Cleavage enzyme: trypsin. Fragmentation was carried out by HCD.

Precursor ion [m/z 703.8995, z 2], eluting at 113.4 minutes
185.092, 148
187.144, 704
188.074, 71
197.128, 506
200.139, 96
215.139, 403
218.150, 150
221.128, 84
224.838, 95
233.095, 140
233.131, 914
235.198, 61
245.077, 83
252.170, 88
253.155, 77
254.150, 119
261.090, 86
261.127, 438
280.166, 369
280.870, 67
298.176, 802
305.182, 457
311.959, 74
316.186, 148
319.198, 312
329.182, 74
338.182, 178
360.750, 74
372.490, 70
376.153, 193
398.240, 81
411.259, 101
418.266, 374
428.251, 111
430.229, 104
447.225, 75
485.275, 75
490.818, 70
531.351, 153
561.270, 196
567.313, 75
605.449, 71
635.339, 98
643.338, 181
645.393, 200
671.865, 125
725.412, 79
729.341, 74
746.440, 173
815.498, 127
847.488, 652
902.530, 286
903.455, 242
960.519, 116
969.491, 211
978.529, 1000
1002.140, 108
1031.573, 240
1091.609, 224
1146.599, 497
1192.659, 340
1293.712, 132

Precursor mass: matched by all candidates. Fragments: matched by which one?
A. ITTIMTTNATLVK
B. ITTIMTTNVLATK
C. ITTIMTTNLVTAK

(C)
A count of matched b and y ions gives 10 for A, 11 for B and 13 for C.

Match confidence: 99%
Fragment matches:
187.144	a_2
197.128	b_2-H2O
200.139	y_2-H2O
215.139	b_2
218.150	y_2
233.095	int MT
298.176	b_3-H2O
316.186	b_3
319.198	y_3
329.182	int TNL
411.259	b_4-H2O
418.266	y_4
428.251	int TNLV
430.229	int TTNL
447.225	int TTIM
531.351	y_5
645.393	y_6
746.440	y_7
847.488	y_8
960.519	y_9-H2O
978.529	y_9
1091.609	y_10
1192.659	y_11
1293.712	y_12
Looks chimeric with: M(+15.99)LDESGLNLISAK, 2+, precursor 703.86. Ions: b_2 261.127, y_3 305.182, b_3 376.153, y_8 815.498, y_9 902.530, y_10 1031.573, y_11 1146.599